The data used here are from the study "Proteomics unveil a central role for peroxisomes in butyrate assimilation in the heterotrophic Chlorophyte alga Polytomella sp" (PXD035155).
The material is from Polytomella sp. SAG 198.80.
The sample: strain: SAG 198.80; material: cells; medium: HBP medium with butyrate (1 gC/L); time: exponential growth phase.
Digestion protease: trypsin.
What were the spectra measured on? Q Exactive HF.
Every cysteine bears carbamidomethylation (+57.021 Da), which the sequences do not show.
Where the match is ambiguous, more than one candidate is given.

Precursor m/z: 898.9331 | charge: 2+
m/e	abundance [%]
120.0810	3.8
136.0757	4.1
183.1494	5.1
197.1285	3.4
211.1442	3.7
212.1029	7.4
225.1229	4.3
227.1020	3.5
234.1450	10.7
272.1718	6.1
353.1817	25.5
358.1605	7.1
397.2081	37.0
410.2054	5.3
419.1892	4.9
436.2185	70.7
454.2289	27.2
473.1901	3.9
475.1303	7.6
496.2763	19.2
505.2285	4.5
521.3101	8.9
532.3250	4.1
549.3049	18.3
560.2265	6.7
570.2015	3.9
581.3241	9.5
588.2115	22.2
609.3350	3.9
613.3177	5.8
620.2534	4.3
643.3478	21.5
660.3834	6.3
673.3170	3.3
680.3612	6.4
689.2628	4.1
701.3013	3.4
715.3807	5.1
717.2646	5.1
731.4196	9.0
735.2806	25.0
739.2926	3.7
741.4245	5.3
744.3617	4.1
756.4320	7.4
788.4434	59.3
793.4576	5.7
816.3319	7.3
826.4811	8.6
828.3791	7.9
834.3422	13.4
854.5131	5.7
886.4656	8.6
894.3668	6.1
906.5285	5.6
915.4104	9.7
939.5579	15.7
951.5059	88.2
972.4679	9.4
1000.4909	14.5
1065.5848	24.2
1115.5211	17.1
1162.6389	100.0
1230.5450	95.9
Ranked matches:
1. [Gln->pyro-Glu]-QLQTIDDDELFVYSK | secure, 99%
Elemental formula: C81H121N17O29
Theoretical neutral mass: 1795.8516 Da
Mass error: +0.0 ppm
Intensity explained: 42%
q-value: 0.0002
Source protein: pyridoxal 5'-phosphate synthase (glutamine hydrolyzing) (PPAR00522_LOCUS1067, A0A7S0UN04)
Residues: 176-190
Explained peaks:
120.0810 → imm F
136.0757 → imm Y
197.1285 → a2
225.1229 → b2
234.1450 → y2
353.1817 → b3
358.1605 → int DEL
397.2081 → y3
410.2054 → int FVY
436.2185 → b4-H2O
454.2289 → b4
473.1901 → int DDEL
475.1303 → int DDDE
496.2763 → y4
505.2285 → int DELF
549.3049 → b5-H2O
643.3478 → y5
756.4320 → y6
1000.4909 → y8
1115.5211 → y9
1230.5450 → y10